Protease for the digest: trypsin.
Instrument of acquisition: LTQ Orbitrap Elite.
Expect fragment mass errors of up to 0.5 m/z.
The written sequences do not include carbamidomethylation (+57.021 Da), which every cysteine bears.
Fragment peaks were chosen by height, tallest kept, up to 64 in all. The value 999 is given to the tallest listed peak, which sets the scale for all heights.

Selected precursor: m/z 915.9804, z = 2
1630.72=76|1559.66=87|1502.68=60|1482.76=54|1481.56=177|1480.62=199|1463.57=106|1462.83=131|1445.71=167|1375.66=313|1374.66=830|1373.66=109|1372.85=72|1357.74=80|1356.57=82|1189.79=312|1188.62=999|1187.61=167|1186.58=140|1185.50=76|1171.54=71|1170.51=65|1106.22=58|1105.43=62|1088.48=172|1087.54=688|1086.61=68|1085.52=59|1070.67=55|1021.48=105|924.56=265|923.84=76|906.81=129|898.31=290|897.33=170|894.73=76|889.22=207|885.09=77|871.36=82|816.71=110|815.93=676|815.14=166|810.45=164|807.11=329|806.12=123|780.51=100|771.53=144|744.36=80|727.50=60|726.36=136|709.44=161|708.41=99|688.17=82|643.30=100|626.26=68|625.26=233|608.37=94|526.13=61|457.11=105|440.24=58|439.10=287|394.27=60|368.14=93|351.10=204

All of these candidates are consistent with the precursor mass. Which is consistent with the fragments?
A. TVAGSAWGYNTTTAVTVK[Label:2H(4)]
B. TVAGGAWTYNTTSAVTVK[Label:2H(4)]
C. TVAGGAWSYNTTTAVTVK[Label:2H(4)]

B (TVAGGAWTYNTTSAVTVK[Label:2H(4)]). How many b and y ions does each candidate match? 8 for A, 20 for B and 13 for C.

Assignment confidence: very high
Matched peaks: [(1188.62, "y_11"), (1374.66, "y_12"), (1087.54, "y_10"), (815.93, "y_16^2"), (807.11, "y_16-18^2"), (1375.66, "y_12+i"), (1189.79, "y_11+i"), (439.10, "b_6-18"), (924.56, "y_9"), (625.26, "b_7-18"), (351.10, "y_3"), (1480.62, "b_15"), (1481.56, "b_15+i"), (1088.48, "y_10+i"), (1445.71, "y_13"), (810.45, "y_8"), (709.44, "y_7"), (771.53, "y_15-18^2"), (726.36, "b_8-18"), (906.81, "prec-18^2"), (1463.57, "b_15-17"), (1021.48, "b_10"), (457.11, "b_6"), (643.30, "b_7"), (780.51, "y_15^2"), (608.37, "y_6"), (368.14, "b_5-18"), (1559.66, "y_15"), (688.17, "y_12^2"), (1356.57, "y_12-18"), (744.36, "b_8"), (1630.72, "y_16"), (1171.54, "y_11-17"), (1170.51, "y_11-18"), (1105.43, "b_11-17"), (1502.68, "y_14"), (727.50, "b_8-18+i"), (440.24, "b_6-18+i")]